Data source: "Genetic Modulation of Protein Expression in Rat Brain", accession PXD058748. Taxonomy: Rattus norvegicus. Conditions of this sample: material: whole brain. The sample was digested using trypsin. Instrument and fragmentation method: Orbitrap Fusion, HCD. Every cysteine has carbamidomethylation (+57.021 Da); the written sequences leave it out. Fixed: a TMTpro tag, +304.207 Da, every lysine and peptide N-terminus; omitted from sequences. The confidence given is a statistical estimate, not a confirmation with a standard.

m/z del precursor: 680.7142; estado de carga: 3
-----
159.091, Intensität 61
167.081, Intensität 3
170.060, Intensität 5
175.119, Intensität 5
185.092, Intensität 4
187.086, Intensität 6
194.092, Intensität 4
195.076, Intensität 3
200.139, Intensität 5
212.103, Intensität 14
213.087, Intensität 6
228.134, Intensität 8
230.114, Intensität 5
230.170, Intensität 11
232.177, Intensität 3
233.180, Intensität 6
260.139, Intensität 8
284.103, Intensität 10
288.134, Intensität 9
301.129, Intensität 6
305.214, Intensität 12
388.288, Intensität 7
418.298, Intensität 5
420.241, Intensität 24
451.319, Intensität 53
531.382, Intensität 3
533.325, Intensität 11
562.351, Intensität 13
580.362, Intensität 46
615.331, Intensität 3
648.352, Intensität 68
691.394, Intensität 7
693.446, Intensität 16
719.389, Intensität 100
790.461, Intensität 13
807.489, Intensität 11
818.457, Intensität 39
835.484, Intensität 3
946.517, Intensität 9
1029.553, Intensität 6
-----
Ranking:
#1 DIDAVQTWNLEK: almost certain
Elemental formula: C79[13C]14H148N18[15N]4O28
Error: +1.1 ppm
Cleavages seen: 10 of 11
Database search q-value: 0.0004
Organism: Rattus norvegicus
Measured neutral mass: 2039.121 Da
Residues the ladder does not order: T7-W8
Annotated peaks: 451.319 = y1, 580.362 = y2, 693.446 = y3, 807.489 = y4, 420.241 = b1, 533.325 = b2, 648.352 = b3, 719.389 = b4, 818.457 = b5, 946.517 = b6, 562.351 = y2-H2O, 790.461 = y4-NH3, 1029.553 = b7-H2O, 691.394 = a4, 200.139 = internal-VQ-CO, 212.103 = internal-QT-H2O, 228.134 = internal-VQ, 230.114 = internal-QT, 260.139 = internal-TW-CO, 288.134 = internal-TW, 301.129 = internal-WN, 159.091 = Imm-W, 305.214 = whole tag